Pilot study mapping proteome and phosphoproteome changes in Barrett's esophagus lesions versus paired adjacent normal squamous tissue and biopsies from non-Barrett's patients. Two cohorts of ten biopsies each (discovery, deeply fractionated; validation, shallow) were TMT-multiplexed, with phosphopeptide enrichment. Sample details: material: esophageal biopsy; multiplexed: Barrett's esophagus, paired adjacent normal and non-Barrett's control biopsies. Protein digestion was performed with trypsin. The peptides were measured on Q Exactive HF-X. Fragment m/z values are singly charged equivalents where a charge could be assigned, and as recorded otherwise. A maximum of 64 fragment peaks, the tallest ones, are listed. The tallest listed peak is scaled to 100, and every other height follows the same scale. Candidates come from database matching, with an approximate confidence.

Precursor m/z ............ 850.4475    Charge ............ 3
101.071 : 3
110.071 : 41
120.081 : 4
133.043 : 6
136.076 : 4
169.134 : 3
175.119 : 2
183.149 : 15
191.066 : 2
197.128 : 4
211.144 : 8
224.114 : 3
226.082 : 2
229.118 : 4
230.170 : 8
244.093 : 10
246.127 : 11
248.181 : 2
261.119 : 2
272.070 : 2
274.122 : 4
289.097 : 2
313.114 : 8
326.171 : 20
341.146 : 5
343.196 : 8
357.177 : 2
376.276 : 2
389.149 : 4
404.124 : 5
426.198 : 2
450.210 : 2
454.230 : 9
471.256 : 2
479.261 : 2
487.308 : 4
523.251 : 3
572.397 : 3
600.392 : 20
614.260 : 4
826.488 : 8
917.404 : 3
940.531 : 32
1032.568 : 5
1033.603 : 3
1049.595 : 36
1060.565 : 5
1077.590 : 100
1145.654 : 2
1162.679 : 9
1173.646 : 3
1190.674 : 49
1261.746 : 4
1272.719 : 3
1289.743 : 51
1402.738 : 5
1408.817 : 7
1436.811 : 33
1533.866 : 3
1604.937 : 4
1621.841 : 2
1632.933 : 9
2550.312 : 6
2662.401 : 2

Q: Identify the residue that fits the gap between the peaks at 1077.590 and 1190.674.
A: The difference is 113.084, which corresponds to leucine or isoleucine (L/I), residue mass 113.084.

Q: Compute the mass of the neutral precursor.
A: Result 2548.321 Da; calc: (m/z − 1.00728) × 3.

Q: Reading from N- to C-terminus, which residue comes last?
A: The residue is glycine (G).

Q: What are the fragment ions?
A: 191.07: y(2), 917.40: y(8), 487.31: b(3), 600.39: b(4), 826.49: b(6), 940.53: b(7), 1077.59: b(8), 1190.67: b(9), 1289.74: b(10), 1436.81: b(11), 1533.87: b(12), 1632.93: b(13), 1060.57: b(8)-NH3, 1173.65: b(9)-NH3, 1272.72: b(10)-NH3, 572.40: a(4), 1049.60: a(8), 1162.68: a(9), 1261.75: a(10), 1408.82: a(11), 1604.94: a(13), 169.13: int(PV-CO), 183.15: int(LP-CO), 197.13: int(PV), 211.14: int(LP), 226.08: int(EN-H2O), 229.12: int(ID), 244.09: int(EN), 246.13: int(C(cam)I-CO), 274.12: int(C(cam)I), 289.10: int(QC(cam)), 326.17: int(PID), 341.15: int(PEN), 357.18: int(IDQ), 389.15: int(C(cam)ID), 404.12: int(DQC(cam)), 454.23: int(LPEN), 614.26: int(PIDQC(cam)), 101.07: imm Q, 110.07: imm H, 120.08: imm F, 133.04: imm C(cam), 230.17: whole tag

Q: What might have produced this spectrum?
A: (tmt)-SLGLPENHIVFPVPIDQC(cam)IDG
Est. probability: 0.99

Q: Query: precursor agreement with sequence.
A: Theoretical m/z = 850.4472, thus error = +0.3 ppm.